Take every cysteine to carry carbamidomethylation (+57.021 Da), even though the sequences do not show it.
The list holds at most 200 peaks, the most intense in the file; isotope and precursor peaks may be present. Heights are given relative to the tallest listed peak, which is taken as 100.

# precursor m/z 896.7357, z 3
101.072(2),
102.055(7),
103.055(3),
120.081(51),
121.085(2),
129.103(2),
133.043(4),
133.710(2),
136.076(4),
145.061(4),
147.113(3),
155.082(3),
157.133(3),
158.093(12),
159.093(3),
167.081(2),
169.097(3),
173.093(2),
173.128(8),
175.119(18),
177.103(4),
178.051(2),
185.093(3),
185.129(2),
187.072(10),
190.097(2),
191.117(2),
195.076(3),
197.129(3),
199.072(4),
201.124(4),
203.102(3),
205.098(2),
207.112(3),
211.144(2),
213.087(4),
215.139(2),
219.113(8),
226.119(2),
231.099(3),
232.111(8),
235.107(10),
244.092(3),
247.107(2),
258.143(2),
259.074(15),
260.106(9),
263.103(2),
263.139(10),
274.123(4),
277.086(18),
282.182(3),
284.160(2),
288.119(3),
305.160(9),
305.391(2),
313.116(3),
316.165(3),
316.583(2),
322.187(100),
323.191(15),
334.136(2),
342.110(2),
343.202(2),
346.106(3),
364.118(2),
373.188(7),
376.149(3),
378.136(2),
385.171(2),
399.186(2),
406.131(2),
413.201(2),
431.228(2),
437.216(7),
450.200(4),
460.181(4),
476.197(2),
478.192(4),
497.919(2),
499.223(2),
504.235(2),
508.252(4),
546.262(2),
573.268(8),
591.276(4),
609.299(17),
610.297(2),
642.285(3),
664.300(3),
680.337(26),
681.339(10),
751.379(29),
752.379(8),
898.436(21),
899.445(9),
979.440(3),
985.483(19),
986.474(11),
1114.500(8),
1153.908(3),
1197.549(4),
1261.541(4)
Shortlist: {"SGEGFLCVFSITEM[+15.9949]ESFAATADFR": "very high, 99%"}
PTMs: oxidation on M14
Molecular formula: C118H174N28O40S2
Monoisotopic mass: 2687.1884 Da
Intensity explained: 82%
Bonds covered: 15 of 23
Source protein: Ras-related protein Ral-A (RALA, P11233)
Taxon: Homo sapiens
Observed mass: 2687.185 Da
Stretches of unproven order: S1-G2, E3-F5, C7-I11, T12-E13
Fragment annotation: y1 at 175.119; y2 at 322.187; y3 at 437.216; y3++ at 219.113; y4 at 508.252; y5 at 609.299; y6 at 680.337; y7 at 751.379; y8 at 898.436; y9 at 985.483; y10 at 1114.500; y11 at 1261.541; b2 at 145.061; b5 at 478.192; b6 at 591.276; b11 at 1197.549; y1-NH3 at 158.093; y2-NH3 at 305.160; b4-H2O at 313.116; b5-H2O at 460.181; b6-H2O at 573.268; b9-H2O at 979.440; a5 at 450.200; int AT-H2O at 155.082; int AT at 173.093; int SI-CO at 173.128; int GF-CO at 177.103; int GE at 187.072; int IT-H2O at 197.129; int SI at 201.124; int TE-CO at 203.102; int GF at 205.098; int FS-CO at 207.112; int TE-H2O at 213.087; int IT at 215.139; int TE at 231.099; int CV-CO at 232.111; int FS at 235.107; int GEG at 244.092; int EM[+15.9949]-H2O at 259.074; int CV at 260.106; int DF at 263.103; int LC at 274.123; int EM[+15.9949] at 277.086; int TAD at 288.119; int M[+15.9949]ES-H2O at 346.106; int M[+15.9949]ES at 364.118; int LCV at 373.188; int TEM[+15.9949] at 378.136; int EM[+15.9949]E at 406.131; immonium E at 102.055; immonium F at 120.081; immonium C(cam) at 133.043; immonium F M+1 at 121.085; y2 M+1 at 323.191; y5 M+1 at 610.297; y6 M+1 at 681.339; y7 M+1 at 752.379; y8 M+1 at 899.445

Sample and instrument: Taxonomy: Homo sapiens. Conditions of this sample: strain: HUVEC (primary human umbilical vein endothelial cells); material: endothelial cells; treatment: interleukin 1-beta; extract: cytoplasmic fraction; method: Q Exactive, data-dependent acquisition, label-free. Digestion of the proteins employed trypsin. Frag. method: HCD.